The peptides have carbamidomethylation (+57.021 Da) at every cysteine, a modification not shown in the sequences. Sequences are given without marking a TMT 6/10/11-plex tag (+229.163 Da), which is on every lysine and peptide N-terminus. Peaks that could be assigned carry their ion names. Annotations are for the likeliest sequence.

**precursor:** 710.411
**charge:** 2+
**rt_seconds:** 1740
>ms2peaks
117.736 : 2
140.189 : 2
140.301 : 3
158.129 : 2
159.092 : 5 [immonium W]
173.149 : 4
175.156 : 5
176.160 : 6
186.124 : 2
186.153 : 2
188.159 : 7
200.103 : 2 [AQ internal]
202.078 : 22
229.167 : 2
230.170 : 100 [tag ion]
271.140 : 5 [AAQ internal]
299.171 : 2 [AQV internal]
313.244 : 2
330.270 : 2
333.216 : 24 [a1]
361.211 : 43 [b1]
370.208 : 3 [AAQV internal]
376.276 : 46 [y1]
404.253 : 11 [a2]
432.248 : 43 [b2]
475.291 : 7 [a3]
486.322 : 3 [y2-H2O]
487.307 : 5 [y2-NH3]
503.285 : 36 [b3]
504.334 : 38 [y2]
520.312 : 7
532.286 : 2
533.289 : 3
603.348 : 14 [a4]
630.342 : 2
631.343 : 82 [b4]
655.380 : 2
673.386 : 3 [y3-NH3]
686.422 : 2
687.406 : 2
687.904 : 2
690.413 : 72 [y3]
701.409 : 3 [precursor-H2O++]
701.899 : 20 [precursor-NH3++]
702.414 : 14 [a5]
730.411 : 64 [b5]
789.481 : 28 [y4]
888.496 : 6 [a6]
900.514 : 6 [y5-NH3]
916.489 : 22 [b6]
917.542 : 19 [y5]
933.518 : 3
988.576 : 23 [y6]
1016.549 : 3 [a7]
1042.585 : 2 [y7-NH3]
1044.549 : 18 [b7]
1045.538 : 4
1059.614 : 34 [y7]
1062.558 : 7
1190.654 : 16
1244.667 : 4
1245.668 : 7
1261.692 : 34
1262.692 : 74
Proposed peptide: MAAQVWQK (0.99)
Chemical formula: C59[13C]8H108N14[15N]2O15S | Calculated mass: 1418.8110 Da | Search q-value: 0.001 | Peptide ends: one end was not made by the enzyme | Order taken from the database: none

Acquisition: Sample species: Chryseobacterium sp. P567. Conditions of this sample: strain: WX1; material: cells; time: 24 h; medium: doxycycline degradation medium. For digestion, trypsin was used. Measured on Orbitrap Exploris 480 (HCD).